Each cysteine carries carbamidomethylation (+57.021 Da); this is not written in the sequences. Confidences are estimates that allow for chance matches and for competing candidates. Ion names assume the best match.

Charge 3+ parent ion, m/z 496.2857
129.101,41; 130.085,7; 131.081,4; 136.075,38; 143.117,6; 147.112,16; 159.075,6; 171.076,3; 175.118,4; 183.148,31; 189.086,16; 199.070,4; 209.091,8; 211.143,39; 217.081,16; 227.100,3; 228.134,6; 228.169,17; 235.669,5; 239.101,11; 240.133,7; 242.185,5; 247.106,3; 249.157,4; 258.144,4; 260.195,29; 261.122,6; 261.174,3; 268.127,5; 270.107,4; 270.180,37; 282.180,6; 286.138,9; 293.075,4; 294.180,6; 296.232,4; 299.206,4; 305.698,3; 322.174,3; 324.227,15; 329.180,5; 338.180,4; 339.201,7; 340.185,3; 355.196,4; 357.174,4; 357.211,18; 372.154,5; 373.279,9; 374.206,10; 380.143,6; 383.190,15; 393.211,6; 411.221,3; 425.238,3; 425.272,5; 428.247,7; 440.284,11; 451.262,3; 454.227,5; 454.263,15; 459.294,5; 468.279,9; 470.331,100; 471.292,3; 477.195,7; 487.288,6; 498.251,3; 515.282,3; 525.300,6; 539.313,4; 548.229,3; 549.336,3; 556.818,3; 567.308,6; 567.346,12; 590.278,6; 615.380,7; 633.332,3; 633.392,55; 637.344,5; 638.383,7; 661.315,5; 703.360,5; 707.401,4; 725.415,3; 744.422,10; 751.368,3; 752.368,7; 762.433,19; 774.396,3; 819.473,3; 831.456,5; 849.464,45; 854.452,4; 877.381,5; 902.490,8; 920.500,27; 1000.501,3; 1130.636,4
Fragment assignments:
* 129.101 = y1-H2O
* 130.085 = y1-NH3
* 131.081 = AS-CO internal
* 136.075 = immonium Y
* 147.112 = y1
* 159.075 = AS internal
* 189.086 = SE-CO internal
* 199.070 = SE-H2O internal
* 209.091 = EP-H2O internal
* 211.143 = b2-NH3
* 217.081 = SE internal
* 227.100 = EP internal
* 228.169 = b2
* 235.669 = y4²⁺
* 240.133 = KE-H2O internal
* 242.185 = y2-H2O
* 258.144 = KE internal
* 260.195 = y2
* 261.122 = YP internal
* 282.180 = PIA internal
* 324.227 = PLI internal
* 339.201 = b3-H2O
* 340.185 = b3-NH3
* 355.196 = KEP internal
* 357.211 = b3
* 373.279 = y3
* 374.206 = YPL internal
* 380.143 = SEY internal
* 411.221 = EPIA internal
* 425.238 = y7²⁺
* 454.263 = b4
* 468.279 = KEPI internal
* 470.331 = y4
* 477.195 = SEYP internal
* 487.288 = YPLI internal
* 498.251 = PIASE internal
* 549.336 = b5-H2O
* 556.818 = y10-H2O²⁺
* 567.346 = b5
* 633.392 = y5
* 638.383 = b6
* 661.315 = PIASEY internal
* 707.401 = b7-H2O
* 725.415 = b7
* 744.422 = y6-H2O
* 762.433 = y6
* 831.456 = y7-H2O
* 849.464 = y7
* 854.452 = b8
* 902.490 = y8-H2O
* 920.500 = y8
* 1000.501 = b9-NH3
* 1130.636 = y10
Possible identities:
* VKEPIASEYPLIK [99%]
Modified residues: none | Chemical formula: C70H115N15O20 | Monoisotopic mass: 1485.8443 Da | Precursor mass error: -6.1 ppm | Backbone bonds with an ion: 11 of 12 | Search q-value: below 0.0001 | Protein match: Alanine dehydrogenase (Fjoh_0022, A5FP13) | Taxon: Flavobacterium johnsoniae

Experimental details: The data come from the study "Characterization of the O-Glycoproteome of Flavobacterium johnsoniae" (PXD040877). Species sampled: Flavobacterium johnsoniae UW101. Sample details: strain: UW101; material: soluble fraction; extract: SDS-PAGE gel bands, trypsin digest. The digestion used trypsin. Data were collected on Orbitrap Fusion Lumos.